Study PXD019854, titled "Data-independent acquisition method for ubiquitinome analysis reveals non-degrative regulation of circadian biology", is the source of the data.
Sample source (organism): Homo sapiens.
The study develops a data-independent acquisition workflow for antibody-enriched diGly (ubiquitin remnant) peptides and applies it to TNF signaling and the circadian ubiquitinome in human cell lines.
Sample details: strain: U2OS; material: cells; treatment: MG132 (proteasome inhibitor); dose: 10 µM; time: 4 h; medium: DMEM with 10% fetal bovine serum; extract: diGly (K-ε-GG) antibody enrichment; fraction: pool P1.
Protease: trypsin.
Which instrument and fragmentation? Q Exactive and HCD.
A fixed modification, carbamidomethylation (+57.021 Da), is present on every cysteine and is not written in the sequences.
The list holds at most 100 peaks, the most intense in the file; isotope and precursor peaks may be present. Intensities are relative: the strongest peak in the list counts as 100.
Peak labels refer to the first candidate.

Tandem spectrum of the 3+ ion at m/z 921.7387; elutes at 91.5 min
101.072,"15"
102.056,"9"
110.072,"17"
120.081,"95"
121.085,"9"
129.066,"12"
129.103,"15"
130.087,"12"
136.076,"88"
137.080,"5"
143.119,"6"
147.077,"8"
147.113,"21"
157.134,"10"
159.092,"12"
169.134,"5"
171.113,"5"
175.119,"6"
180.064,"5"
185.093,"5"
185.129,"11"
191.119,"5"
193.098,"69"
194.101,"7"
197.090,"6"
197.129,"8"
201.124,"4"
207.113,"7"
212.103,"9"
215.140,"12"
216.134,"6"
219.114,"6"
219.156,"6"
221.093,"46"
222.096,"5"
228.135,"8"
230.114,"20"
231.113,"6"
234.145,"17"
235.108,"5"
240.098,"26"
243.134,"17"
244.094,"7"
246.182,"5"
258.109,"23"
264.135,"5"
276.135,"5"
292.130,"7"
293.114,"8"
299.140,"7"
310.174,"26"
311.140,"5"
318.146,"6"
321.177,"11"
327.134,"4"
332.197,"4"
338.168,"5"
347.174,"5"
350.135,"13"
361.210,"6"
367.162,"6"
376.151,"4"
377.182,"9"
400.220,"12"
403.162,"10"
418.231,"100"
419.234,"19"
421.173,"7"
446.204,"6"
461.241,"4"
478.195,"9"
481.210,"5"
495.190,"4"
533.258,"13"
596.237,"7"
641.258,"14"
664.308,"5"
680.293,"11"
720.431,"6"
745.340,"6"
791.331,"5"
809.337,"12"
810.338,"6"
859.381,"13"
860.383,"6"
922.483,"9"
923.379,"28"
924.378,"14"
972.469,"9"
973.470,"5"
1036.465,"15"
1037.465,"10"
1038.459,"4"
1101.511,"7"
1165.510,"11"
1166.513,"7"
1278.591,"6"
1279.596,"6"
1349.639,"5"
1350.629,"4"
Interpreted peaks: y1 (147.11); y2 (234.15); y3 (321.18); y4 (418.23); y5 (533.26); y6 (680.29); y7 (809.34); y8 (923.38); y9 (1036.47); y10 (1165.51); y11 (1278.59); y12 (1349.64); b2 (221.09); b3 (350.14); b4 (478.20); b5 (641.26); y1-H2O (129.10); y1-NH3 (130.09); y2-H2O (216.13); y4-H2O (400.22); y7-CH4SO (745.34); y7-H2O (791.33); y8-CH4SO (859.38); y9-CH4SO (972.47); y10-CH4SO (1101.51); a2 (193.10); int. AL-CO (157.13); int. PS (185.09); int. AL (185.13); int. FA-CO (191.12); int. SF-CO (207.11); int. TQ-H2O (212.10); int. LE-CO (215.14); int. FA (219.11); int. LN (228.14); int. TQ (230.11); int. SF (235.11); int. EQ-H2O (240.10); int. LE (243.13); int. NE (244.09); int. EQ (258.11); int. QY-CO (264.14); int. QF (276.14); int. QY (292.13); int. YE (293.11); int. YY-CO (299.14); int. YY (327.13); int. FAL (332.20); int. QFA (347.17); int. FTQ (377.18); int. YEQ-H2O (403.16); int. YEQ (421.17); int. FALE (461.24); Q immonium (101.07); E immonium (102.06); F immonium (120.08); Y immonium (136.08); F immonium M+1 (121.09); Y immonium M+1 (137.08); a2 M+1 (194.10); b2 M+1 (222.10); y4 M+1 (419.23); y7 M+1 (810.34); y8-CH4SO M+1 (860.38); y8 M+1 (924.38); y9-CH4SO M+1 (973.47); y9 M+1 (1037.47); y10 M+1 (1166.51); y11 M+1 (1279.60)
Ranked matches:
1. GYEQYYSFTQFALELNEM[Oxidation]DPSSK: 0.90
Modified residues: oxidation on M18
Calculated monoisotopic mass: 2762.2058 Da
Bond coverage: 16 of 22
Taxon: Homo sapiens
Observed mass: 2762.194 Da
Order not shown by the fragments: G1-Y2, Y6-F11